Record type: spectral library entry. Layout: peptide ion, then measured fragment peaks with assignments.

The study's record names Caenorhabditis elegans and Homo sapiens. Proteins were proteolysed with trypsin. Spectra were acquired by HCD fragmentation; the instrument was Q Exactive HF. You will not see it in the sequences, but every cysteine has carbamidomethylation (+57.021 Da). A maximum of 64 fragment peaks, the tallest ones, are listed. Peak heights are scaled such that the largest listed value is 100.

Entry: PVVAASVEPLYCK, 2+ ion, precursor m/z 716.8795
101.071 11
104.053 14
110.072 15
112.087 10
120.081 27
129.066 21
129.102 30 y1-H2O+
130.087 16 y1-NH3+
133.043 12 imm(C(cam))
136.076 38 imm(Y)
141.102 15
147.113 34 y1+
155.081 13
157.134 11
158.092 11
169.098 17
169.134 100 a2+
171.113 10
175.119 76
183.149 42
185.165 19
197.129 100 b2+
200.103 34
211.144 20
213.160 11
215.139 15
228.134 18
242.150 13 int VAA
246.181 13
271.141 12
285.193 15
289.133 14 y2-H2O+
291.166 16
296.197 30 b3+
307.142 21 y2+
311.171 10
367.238 23 b4+
470.206 19 y3+
583.321 14
672.848 14
680.345 52 y5+
694.371 14
698.347 15
699.352 23
707.373 26
707.869 38 prec-H2O++
732.409 10
733.413 18
734.411 20
775.393 21
809.385 10 y6+
849.441 11
927.461 10
928.461 10
995.486 10 y8+
1026.534 10
1027.534 11
1064.519 9
1065.514 17
1126.601 10 b11+
1137.560 11 y10+
1204.606 15
1236.638 14 y11+
1257.641 10
Match confidence: 99%

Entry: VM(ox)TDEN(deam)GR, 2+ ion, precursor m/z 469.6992
70.066 20
72.081 92 imm(V)
74.061 8 imm(T)
84.045 16 imm(E-H2O)
84.081 44
86.061 7
86.097 34
101.071 12
102.055 19 imm(E)
110.072 39
112.087 7 imm(R-NH3)
115.087 6
127.087 6
128.071 7
128.082 7
128.094 6
129.066 7
129.103 38
130.087 20
131.082 21
136.076 31
143.082 6
147.113 34
152.071 8
155.118 8
158.092 8 y1-NH3+
159.077 13
166.086 100
167.093 6
171.077 6
172.095 7
175.119 33 y1+
183.113 6 b2-CH4SO+
197.128 6
199.072 7
199.108 6
201.124 9
217.082 6
227.066 6
228.134 15
230.085 14
232.141 46 y2+
242.151 7
244.166 12
247.109 31 b2+
265.118 33
293.113 7
323.187 7
347.167 9 y3+
386.223 6
405.232 7
411.159 6 y7-H2O++
417.258 12
418.203 7
437.699 6 prec-CH4SO++
452.256 7
460.234 7
476.210 18 y4+
517.273 8
546.300 23
591.241 14 y5+
645.370 17
692.285 38 y6+
775.318 8 y7-CH4SO+
Match confidence: 99%

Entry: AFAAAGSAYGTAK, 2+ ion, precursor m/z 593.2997
84.045 8
84.081 10 imm(K-NH3)
86.097 34
87.056 7
88.040 7
101.072 13
102.055 8
110.072 19
112.051 9
115.087 10 int AA-CO
120.081 72 imm(F)
128.071 8
129.102 18 y1-H2O+
130.087 12 y1-NH3+
136.062 6
136.076 20 imm(Y)
141.102 7
143.082 21 int AA
147.113 22 y1+
152.058 11
159.076 5 int SA
169.097 6
171.077 9
175.119 14
186.124 12
187.144 5
188.103 11
191.118 98 a2+
199.071 5
201.123 50 y2-NH3+
214.119 10 int AAA
216.098 19 int AGS
218.150 8 y2+
219.113 100 b2+
223.155 6
229.119 9
245.128 10
274.103 5
285.009 13
290.150 59 b3+
294.181 6
299.061 7
312.049 6
316.167 7
319.199 7 y3+
342.165 8
355.069 20
361.188 15 b4+
363.202 8
376.219 19 y4+
539.283 18 y5+
560.327 5
590.256 6
610.319 5 y6+
619.325 17
661.290 6
683.319 14
697.345 8 y7+
754.375 35 y8+
785.310 5
825.408 33 y9+
862.433 5
896.451 23 y10+
967.486 18 y11+
Match confidence: 99%